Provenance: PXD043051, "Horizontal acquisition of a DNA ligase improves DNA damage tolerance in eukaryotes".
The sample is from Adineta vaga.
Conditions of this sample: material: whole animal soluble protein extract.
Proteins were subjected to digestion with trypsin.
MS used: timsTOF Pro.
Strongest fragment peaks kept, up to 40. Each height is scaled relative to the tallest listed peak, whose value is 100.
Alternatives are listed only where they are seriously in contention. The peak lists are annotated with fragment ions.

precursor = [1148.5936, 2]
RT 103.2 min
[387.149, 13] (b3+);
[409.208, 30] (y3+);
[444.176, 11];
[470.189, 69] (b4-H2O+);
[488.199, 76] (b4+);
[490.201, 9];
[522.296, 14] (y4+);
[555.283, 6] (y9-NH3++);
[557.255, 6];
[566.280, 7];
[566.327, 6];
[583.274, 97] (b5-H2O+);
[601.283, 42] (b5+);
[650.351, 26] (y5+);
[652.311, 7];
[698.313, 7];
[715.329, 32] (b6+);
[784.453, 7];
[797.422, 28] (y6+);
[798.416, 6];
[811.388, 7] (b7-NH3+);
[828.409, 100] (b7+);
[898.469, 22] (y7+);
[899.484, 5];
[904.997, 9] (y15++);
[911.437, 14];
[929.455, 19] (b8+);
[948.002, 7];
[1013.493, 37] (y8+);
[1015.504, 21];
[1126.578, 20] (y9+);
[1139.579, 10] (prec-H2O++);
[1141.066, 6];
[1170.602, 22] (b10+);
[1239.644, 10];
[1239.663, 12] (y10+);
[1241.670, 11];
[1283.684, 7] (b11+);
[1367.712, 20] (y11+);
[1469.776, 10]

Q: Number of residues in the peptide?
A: The peptide has 19 residues.

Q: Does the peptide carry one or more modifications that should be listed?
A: Yes, list acetylation on the N-terminus.

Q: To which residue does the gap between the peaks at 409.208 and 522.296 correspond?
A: That is a gap of 113.088, so it matches leucine or isoleucine (L/I) (residue mass 113.084).

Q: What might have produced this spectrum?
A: (+42.01)-SEQTINITQLLDTFQLFDK
Est. probability: 99%

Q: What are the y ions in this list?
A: y3, y4, y5, y6, y7, y8, y9, y10, y11 and y15.

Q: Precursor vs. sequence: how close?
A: The calculated m/z comes out at 1148.5890, for an error of +4.0 ppm.

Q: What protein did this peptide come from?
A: EF-hand domain-containing protein (OKA104_LOCUS6578, A0A818N3U6, Adineta steineri), residues 2 to 20.

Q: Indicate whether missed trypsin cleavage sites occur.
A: There are none.